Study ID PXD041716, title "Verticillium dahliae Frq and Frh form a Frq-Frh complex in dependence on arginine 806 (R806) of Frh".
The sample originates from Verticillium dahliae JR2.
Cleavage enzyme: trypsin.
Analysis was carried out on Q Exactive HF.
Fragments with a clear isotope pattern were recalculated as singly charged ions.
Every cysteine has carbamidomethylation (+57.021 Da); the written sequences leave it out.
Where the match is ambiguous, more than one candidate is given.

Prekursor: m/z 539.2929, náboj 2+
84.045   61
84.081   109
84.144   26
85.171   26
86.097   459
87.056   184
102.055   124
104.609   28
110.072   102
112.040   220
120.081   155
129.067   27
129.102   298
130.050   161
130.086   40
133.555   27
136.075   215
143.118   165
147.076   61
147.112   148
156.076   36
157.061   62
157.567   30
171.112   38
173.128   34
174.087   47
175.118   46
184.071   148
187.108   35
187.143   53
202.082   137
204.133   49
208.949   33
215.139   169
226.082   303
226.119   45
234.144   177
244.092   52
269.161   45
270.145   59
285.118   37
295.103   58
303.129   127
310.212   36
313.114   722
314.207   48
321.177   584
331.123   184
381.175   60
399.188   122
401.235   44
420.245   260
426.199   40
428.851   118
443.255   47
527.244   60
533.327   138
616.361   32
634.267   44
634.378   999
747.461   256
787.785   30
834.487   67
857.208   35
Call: (+42.01)-SNSITLVSSK, 99%
Modifications: acetylation on the N-terminus; Molecular formula: C45H80N12O18; Calculated mass: 1076.5714 Da; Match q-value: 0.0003; Neutral mass: 1076.571 Da; Order not fixed by the main ion series: none
Matched peaks: 147.11 y1, 234.14 y2, 321.18 y3, 420.25 y4, 533.33 y5, 634.38 y6, 747.46 y7, 834.49 y8, 130.05 b1, 244.09 b2, 331.12 b3, 129.10 y1-H2O, 130.09 y1-NH3, 616.36 y6-H2O, 226.08 b2-H2O, 313.11 b3-H2O, 426.20 b4-H2O, 527.24 b5-H2O, 102.06 a1, 303.13 a3, 174.09 int NS-CO, 184.07 int NS-H2O, 187.11 int VS, 187.14 int IT-CO, 202.08 int NS, 215.14 int IT, 314.21 int TLV, 84.08 immonium K-NH3, 86.10 immonium L/I, 87.06 immonium N